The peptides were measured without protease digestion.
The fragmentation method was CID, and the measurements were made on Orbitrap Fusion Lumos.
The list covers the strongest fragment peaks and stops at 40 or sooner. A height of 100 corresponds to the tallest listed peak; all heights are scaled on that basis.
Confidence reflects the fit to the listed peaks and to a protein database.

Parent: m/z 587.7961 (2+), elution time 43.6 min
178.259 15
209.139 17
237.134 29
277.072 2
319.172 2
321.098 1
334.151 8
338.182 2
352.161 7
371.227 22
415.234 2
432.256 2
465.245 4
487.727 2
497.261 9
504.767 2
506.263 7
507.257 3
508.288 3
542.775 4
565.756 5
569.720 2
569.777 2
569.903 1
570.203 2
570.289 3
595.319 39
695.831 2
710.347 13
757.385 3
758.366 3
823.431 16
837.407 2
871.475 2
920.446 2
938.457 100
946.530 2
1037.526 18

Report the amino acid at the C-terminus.
Tyrosine, i.e. Y.

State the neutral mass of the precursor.
1173.578 Da, which is the difference m/z − 1.00728 multiplied by 2.

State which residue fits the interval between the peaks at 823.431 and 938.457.
A gap of 115.026 fits aspartate (D), residue mass 115.027.

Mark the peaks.
a2: 209.14
b2: 237.13
y2: 338.18
b3: 352.16
b4: 465.25
b9^2: 497.26
y4: 508.29
y5: 595.32
y6: 710.35
y7: 823.43
b8: 837.41
y8-H2O: 920.45
y8: 938.46
y9: 1037.53

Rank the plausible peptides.
HVDLDSGLRY
Assignment confidence: confident

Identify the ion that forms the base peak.
m/z: 938.457 | Ion: y8 | Description: the last 8 residues (DLDSGLRY), charge 1+

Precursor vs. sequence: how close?
The calculated m/z comes out at 587.7962, for an error of -0.2 ppm.

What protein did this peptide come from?
Zinc finger CCHC domain-containing protein 14 (ZCCHC14, Q8WYQ9), residues 172 to 181.